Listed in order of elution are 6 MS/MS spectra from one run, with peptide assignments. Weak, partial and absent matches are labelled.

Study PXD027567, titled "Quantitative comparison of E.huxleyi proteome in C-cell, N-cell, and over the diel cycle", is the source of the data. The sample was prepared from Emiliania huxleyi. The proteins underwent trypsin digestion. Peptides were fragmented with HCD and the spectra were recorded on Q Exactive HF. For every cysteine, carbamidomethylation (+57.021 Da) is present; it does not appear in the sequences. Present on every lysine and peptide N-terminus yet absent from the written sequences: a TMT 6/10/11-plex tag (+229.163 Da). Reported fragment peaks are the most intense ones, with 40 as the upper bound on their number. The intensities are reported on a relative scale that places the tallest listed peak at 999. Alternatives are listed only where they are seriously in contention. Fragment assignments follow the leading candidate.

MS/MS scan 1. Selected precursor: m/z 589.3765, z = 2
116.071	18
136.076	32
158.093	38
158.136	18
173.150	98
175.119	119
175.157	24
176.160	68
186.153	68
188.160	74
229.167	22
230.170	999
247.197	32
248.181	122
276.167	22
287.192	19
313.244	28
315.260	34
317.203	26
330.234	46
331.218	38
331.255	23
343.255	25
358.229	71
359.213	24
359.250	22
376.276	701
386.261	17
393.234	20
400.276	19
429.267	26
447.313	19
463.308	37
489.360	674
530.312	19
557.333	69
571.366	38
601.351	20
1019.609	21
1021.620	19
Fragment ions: 376.28 [y1 +K]; 463.31 [y2 +S]; 358.23 [b1 +Q]; 429.27 [b2 +A]; 530.31 [b3 +T]; 601.35 [b4 +A]; 359.25 [y1-NH3]; 330.23 [a1]; 230.17 [whole tag]
Best candidate: QATALSK via the M+1 peak [almost certain, 99%]

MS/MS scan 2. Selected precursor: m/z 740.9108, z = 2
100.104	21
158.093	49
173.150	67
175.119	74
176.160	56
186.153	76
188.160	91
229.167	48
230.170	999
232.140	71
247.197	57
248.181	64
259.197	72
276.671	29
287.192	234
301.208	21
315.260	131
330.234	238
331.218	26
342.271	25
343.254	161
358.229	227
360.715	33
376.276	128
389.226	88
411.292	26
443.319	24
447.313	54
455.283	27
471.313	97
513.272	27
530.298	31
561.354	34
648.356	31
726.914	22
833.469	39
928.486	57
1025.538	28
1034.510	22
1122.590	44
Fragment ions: 175.12 [y1 +R]; 232.14 [y2 +G]; 928.49 [y10]; 1025.54 [y11 +P]; 513.27 [y11++]; 1122.59 [y12 +P]; 287.19 [b1 +G]; 358.23 [b2 +A]; 455.28 [b3 +P]; 158.09 [y1-NH3]; 259.20 [a1]; 330.23 [a2]; 230.17 [whole tag]
Best candidate: GAPPPAGAALSEGR via the M+1 peak [more likely than not, 80%]

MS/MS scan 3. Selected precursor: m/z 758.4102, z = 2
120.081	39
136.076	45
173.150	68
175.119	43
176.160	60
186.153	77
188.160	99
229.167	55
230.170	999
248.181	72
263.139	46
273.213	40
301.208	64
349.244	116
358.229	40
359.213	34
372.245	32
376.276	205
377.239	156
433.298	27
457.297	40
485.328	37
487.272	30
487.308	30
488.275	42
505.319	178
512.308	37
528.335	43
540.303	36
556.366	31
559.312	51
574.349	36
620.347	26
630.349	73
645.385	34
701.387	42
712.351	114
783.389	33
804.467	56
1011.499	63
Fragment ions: 376.28 [y1 +K]; 505.32 [y2 +E]; 620.35 [y3 +D]; 804.47 [y5 +AL]; 377.24 [b1 +F]; 540.30 [b2 +Y]; 712.35 [b4 +GD]; 783.39 [b5 +A]; 1011.50 [b7 +LD]; 487.31 [y2-H2O]; 349.24 [a1]; 512.31 [a2]; 120.08 [imm. F]; 136.08 [imm. Y]; 230.17 [whole tag]
Best candidate: FYGDALDEK [almost certain, 99%]

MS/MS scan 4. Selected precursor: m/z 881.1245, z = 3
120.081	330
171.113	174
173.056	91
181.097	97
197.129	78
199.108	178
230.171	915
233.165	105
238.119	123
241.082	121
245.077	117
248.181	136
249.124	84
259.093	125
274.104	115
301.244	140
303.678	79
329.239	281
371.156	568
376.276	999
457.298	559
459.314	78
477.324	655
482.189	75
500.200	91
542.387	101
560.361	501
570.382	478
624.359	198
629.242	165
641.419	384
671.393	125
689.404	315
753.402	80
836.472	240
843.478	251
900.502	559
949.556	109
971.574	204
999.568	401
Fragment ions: 376.28 [y1 +K]; 477.32 [y2 +T]; 624.36 [y3 +M(+15.99)]; 753.40 [y4 +E]; 329.24 [b1 +V]; 457.30 [b2 +Q]; 570.38 [b3 +L]; 641.42 [b4 +A]; 843.48 [b6 +SD]; 900.50 [b7 +G]; 999.57 [b8 +V]; 459.31 [y2-H2O]; 560.36 [y3-CH4SO]; 303.68 [y3-H2O++]; 689.40 [y4-CH4SO]; 836.47 [y5-CH4SO]; 949.56 [y6-CH4SO]; 301.24 [a1]; 542.39 [a3]; 971.57 [a8]; 171.11 [PT-CO internal]; 173.06 [DG internal]; 181.10 [PT-H2O internal]; 197.13 [VP internal]; 199.11 [PT internal]; 241.08 [EE-H2O internal]; 245.08 [DE internal]; 259.09 [EE internal]; 274.10 [ASD internal]; 371.16 [PTGD internal]; 500.20 [PTGDE internal]; 629.24 [PTGDEE internal]; 120.08 [imm. F]; 230.17 [whole tag]
Best candidate: VQLASDGVPTGDEELFEM(+15.99)TK via the M+1 peak [almost certain, 99%]

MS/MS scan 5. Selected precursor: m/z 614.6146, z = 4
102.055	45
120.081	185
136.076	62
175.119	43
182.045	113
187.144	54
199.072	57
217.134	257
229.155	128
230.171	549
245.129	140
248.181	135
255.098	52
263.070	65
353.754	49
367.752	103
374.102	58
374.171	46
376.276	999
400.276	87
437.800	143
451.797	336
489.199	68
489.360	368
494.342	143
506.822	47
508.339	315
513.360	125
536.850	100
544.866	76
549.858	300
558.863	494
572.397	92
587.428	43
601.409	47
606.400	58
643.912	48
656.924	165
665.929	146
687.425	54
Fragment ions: 376.28 [y1 +K]; 489.36 [y2 +I]; 587.43 [b1 +K]; 367.75 [b2++ +F]; 451.80 [b4++ +PA]; 508.34 [b5++ +L]; 558.86 [b6++ +T]; 665.93 [b8++ +IT]; 572.40 [y3-CH4SO]; 687.43 [y4-CH4SO]; 549.86 [b6-H2O++]; 606.40 [b7-H2O++]; 656.92 [b8-H2O++]; 217.13 [FP-CO internal]; 245.13 [FP internal]; 263.07 [DM(+15.99) internal]; 374.17 [PFE internal]; 489.20 [PFED internal]; 102.06 [imm. E]; 120.08 [imm. F]; 230.17 [whole tag]
Best candidate: KFPALTITPFEDM(+15.99)IK via the M+1 peak [highly likely, 95%]

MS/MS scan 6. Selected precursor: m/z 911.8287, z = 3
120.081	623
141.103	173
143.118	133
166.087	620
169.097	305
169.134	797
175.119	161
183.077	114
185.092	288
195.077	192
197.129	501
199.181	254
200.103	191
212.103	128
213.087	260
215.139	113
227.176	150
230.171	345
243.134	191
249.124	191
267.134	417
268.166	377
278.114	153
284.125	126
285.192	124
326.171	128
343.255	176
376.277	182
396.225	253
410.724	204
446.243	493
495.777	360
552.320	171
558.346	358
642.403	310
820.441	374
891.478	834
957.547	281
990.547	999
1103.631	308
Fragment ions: 166.09 [y1 +F]; 267.13 [y2 +T]; 343.26 [b1 +I]; 558.35 [b3 +SQ]; 820.44 [b5 +FD]; 891.48 [b6 +A]; 990.55 [b7 +V]; 1103.63 [b8 +I]; 249.12 [y2-H2O]; 268.17 [APV internal]; 284.13 [ADP internal]; 396.23 [PVAQ internal]; 120.08 [imm. F]; 230.17 [whole tag]
Best candidate: ISQFDAVIIETTGLADPAPVAQTF [highly likely, 90%]